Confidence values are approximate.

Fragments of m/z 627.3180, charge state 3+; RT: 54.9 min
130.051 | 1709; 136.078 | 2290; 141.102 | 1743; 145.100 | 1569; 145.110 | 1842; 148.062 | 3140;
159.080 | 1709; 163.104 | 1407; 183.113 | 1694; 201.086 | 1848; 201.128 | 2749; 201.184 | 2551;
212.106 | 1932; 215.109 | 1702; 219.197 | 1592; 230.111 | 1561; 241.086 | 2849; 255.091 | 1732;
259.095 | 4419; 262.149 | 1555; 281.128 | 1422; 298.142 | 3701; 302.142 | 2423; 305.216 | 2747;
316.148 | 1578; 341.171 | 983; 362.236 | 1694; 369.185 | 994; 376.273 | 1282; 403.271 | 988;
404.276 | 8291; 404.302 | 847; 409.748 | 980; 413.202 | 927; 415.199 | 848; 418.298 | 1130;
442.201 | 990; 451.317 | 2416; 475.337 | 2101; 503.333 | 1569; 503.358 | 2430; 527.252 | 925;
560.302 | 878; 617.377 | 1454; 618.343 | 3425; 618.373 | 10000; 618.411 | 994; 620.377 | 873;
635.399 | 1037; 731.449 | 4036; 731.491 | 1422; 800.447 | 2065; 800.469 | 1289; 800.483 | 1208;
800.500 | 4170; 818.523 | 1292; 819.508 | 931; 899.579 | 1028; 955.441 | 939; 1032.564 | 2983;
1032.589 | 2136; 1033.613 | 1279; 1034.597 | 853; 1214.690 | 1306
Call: (itraq8)-VVDLSVDLSAASAAEE
How sure: 90%
Precursor error: -21.6 ppm
Backbone bonds with an ion: 6 of 15
Source protein: Guanosine nucleotide diphosphate dissociation inhibitor (Ahy_B03g062363, A0A444ZU42)
Residues: 442-457
Residues whose order the peaks leave open: S5-D7, L8-E15
Fragment annotation: y1 = 148.06, b1 = 404.28, b2 = 503.36, b3 = 618.37, b4 = 731.45, b7 = 1032.59, y1-H2O = 130.05, y2-H2O = 259.10, b5-H2O = 800.48, b9-H2O = 1214.69, internal-SAA = 230.11, internal-DLS-H2O = 298.14, internal-DLS = 316.15

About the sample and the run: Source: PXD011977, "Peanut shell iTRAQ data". Origin (species): Arachis hypogaea. The sample: run type: fraction series; material: shell; extract: high-pH reversed-phase peptide fraction; itraq channels: mixed treatment conditions. Protease used: trypsin. For these measurements the instrument was TripleTOF 5600.